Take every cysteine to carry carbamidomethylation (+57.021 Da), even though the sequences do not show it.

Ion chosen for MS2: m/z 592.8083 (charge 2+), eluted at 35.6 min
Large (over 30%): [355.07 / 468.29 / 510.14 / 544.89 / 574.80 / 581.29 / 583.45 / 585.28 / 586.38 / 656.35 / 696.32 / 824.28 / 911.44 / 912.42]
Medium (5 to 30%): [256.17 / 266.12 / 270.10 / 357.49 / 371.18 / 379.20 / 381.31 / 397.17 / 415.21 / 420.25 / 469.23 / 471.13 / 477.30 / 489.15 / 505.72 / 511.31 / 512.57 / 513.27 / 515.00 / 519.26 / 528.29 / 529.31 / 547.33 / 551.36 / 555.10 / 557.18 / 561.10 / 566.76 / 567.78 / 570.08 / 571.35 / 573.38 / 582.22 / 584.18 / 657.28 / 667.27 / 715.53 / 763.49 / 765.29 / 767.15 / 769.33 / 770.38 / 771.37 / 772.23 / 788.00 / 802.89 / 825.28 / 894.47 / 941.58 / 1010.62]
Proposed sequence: SSVSQVESDLK(+6) (confident, 99%)
PTMs: a heavy SILAC label on K11 | Formula: C42[13C]6H83N13O21 | Intensity explained: 30% | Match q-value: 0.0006 | Protein match: Cytoskeleton-associated protein 4 (Ckap4, Q8BMK4) | Position in protein: 514-524 | Species: Mus musculus
Labelled peaks: 256.17 (b3-H2O), 266.12 (y2), 381.31 (y3), 468.29 (y4), 471.13 (b5-H2O), 489.15 (b5), 505.72 (y9++), 583.45 (precursor-H2O++), 696.32 (y6), 824.28 (y7), 825.28 (y7 13C), 911.44 (y8), 912.42 (y8 13C), 1010.62 (y9)

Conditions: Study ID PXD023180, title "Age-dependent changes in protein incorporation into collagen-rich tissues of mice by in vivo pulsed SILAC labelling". The material is from Mus musculus. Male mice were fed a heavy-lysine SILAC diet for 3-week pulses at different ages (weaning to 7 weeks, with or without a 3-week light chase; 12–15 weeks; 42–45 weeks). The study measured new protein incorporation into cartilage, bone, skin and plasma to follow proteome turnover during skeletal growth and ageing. Conditions of this sample: treatment: pulsed SILAC heavy lysine diet. Digestion enzyme: trypsin. Fragmentation by CID. The fragment scans are low resolution (about ±0.5 m/z).